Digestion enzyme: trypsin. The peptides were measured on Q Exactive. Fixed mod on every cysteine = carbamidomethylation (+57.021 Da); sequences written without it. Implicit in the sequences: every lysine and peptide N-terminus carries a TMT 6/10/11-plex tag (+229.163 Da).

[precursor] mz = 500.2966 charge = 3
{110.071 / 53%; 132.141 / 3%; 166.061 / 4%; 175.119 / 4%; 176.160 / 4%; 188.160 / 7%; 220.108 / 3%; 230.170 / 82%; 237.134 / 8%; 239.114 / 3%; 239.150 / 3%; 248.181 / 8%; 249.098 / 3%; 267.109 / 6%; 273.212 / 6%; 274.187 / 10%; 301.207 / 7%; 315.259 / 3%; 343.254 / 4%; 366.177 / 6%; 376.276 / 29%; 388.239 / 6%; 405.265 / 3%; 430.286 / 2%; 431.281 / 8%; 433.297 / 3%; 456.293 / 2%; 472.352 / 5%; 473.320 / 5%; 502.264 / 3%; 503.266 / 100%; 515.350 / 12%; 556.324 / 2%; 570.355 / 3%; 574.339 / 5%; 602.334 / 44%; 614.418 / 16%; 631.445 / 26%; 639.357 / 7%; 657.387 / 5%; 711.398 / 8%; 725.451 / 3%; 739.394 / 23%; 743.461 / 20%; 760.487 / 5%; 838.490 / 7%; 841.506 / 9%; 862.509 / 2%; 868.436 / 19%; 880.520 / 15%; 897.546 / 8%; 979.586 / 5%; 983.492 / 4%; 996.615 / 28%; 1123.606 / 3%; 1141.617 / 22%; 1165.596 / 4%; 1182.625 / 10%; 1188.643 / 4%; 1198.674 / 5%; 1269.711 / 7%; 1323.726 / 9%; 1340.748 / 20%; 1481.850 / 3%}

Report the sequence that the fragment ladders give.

For the precursor at m/z 500.2966 in charge state 3+, the neutral mass is 1497.868 Da.

Starting from water plus a proton (19.018), the y series reads from the C-terminus:
y1 376.276: +357.258 = K(+229.16)
y3 631.445: +255.169 = a mass that would fit R + V
y4 760.487: +129.042 = E
y5 897.546: +137.059 = H
y6 996.615: +99.069 = V
y8 1198.674: +202.059 = a mass that would fit A + M, or D + S
Delta (MH+ - last y): 300.20 = A with the terminal +229.16

b-ion series, N-terminus onward, starting at 1.007 (a proton):
b1 301.207: +300.200 = A with the terminal +229.16
b2 388.239: +87.032 = S
b3 503.266: +115.027 = D
b4 602.334: +99.068 = V
b5 739.394: +137.060 = H
b6 868.436: +129.042 = E
b8 1123.606: +255.170 = a mass that would fit R + V
Delta (MH+ - H2O - last b): 357.26 = K(+229.16)

Combined: ASDVHE{255.170}K. These steps give only the mass of each gap.

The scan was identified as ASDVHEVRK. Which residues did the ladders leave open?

- VR: calculated 255.170, observed 255.170
The whole peptide comes to 1497.867 Da, against 1497.868 measured.

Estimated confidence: confident, 99%
Assignments: 110.071 is imm. H, 230.170 is cleaved tag, 237.134 is internal VH, 239.114 is internal HE-CO, 249.098 is internal HE-H2O, 267.109 is internal HE, 273.212 is a1, 301.207 is b1, 366.177 is internal VHE, 376.276 is y1, 388.239 is b2, 503.266 is b3, 515.350 is y2-NH3, 556.324 is y7²⁺, 574.339 is a4, 602.334 is b4, 614.418 is y3-NH3, 631.445 is y3, 711.398 is a5, 739.394 is b5, 743.461 is y4-NH3, 760.487 is y4, 868.436 is b6, 880.520 is y5-NH3, 897.546 is y5, 979.586 is y6-NH3, 996.615 is y6, 1123.606 is b8, 1198.674 is y8